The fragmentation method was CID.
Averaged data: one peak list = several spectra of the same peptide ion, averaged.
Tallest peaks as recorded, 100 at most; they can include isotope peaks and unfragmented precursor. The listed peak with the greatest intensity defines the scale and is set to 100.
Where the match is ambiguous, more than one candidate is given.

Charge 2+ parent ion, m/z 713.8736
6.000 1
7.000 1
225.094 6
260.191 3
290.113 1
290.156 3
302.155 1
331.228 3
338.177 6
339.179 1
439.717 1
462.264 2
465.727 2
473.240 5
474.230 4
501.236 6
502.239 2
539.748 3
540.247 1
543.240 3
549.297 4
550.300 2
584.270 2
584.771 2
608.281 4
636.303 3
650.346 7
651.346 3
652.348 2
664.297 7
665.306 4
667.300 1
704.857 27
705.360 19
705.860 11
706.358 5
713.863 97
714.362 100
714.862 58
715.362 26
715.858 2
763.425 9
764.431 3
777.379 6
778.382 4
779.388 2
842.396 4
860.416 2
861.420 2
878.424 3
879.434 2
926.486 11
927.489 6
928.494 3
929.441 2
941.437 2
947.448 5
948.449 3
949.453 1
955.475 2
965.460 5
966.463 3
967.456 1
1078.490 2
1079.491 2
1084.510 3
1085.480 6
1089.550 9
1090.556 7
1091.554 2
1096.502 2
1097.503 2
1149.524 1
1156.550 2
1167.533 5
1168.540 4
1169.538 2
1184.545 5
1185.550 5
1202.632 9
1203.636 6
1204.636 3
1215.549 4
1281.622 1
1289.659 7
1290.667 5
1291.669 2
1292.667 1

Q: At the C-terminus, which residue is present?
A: Residue: lysine (K).

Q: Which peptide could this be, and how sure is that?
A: HSLYYLTSMALK
Chance of being right: 99%

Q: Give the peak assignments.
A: 225.094 b2, 260.191 y2, 290.113 int SMA, 331.228 y3, 338.177 b3, 339.179 b3 isotope, 439.717 b7++, 462.264 y4, 473.240 a4, 474.230 b8-H2O++, 501.236 b4, 502.239 b4 isotope, 539.748 b9-H2O++, 540.247 b9-H2O++ isotope, 549.297 y5, 550.300 y5 isotope, 584.270 b10++, 584.771 b10++ isotope, 636.303 a5, 650.346 y6, 651.346 y6 isotope, 652.348 y6 2nd isotope, 664.297 b5, 665.306 b5 isotope, 704.857 precursor-H2O++, 705.360 precursor-H2O++ isotope, 705.860 precursor-H2O++ 2nd isotope, 706.358 precursor-H2O++ 3rd isotope, 713.863 precursor++, 714.362 precursor++ isotope, 714.862 precursor++ 2nd isotope, 715.362 precursor++ 3rd isotope, 763.425 y7, 764.431 y7 isotope, 777.379 b6, 778.382 b6 isotope, 779.388 b6 2nd isotope, 860.416 b7-H2O, 861.420 b7-H2O isotope, 878.424 b7, 879.434 b7 isotope, 926.486 y8, 927.489 y8 isotope, 928.494 y8 2nd isotope, 947.448 b8-H2O, 948.449 b8-H2O isotope, 949.453 b8-H2O 2nd isotope, 965.460 b8, 966.463 b8 isotope, 967.456 b8 2nd isotope, 1078.490 b9-H2O, 1079.491 b9-H2O isotope, 1089.550 y9, 1090.556 y9 isotope, 1091.554 y9 2nd isotope, 1096.502 b9, 1097.503 b9 isotope, 1149.524 b10-H2O, 1167.533 b10, 1168.540 b10 isotope, 1169.538 b10 2nd isotope, 1202.632 y10, 1203.636 y10 isotope, 1204.636 y10 2nd isotope, 1289.659 y11, 1290.667 y11 isotope, 1291.669 y11 2nd isotope, 1292.667 y11 3rd isotope

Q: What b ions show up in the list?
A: b2, b3, b4, b5, b6, b7, b8, b9 and b10.

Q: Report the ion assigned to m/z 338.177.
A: The peak at m/z 338.177 belongs to b3, i.e. the first 3 residues (HSL), charge 1+.